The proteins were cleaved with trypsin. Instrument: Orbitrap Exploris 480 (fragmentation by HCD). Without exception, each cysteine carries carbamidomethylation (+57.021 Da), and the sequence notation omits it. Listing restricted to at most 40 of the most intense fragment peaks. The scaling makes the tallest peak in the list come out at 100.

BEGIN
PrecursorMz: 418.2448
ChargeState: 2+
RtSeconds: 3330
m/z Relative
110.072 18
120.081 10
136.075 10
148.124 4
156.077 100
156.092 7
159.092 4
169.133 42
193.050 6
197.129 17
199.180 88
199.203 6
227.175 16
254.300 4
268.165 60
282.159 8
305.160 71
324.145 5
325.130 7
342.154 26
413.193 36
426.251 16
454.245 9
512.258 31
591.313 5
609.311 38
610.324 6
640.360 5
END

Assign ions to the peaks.
y1 at 156.077 | a2 at 199.180 | y5^2+ at 305.160 | internal PVA at 268.165 | internal PV-CO at 169.133 | y5 at 609.311 | y3 at 413.193 | y4 at 512.258 | y2 at 342.154 | imm(H) at 110.072 | internal PV at 197.129 | b2 at 227.175 | internal PVAW at 454.245 | y2-H2O at 324.145 | imm(W) at 159.092

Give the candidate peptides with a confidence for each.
{"ILPVAWH": 0.99}

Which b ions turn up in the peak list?
b2.

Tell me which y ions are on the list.
y1, y2, y3, y4 and y5.

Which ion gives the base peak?
The peak at m/z 156.077 is the ion y1, which here means the last residue (H), charge 1+.

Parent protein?
Lactadherin (MFGE8, Q08431), residues 369 to 375.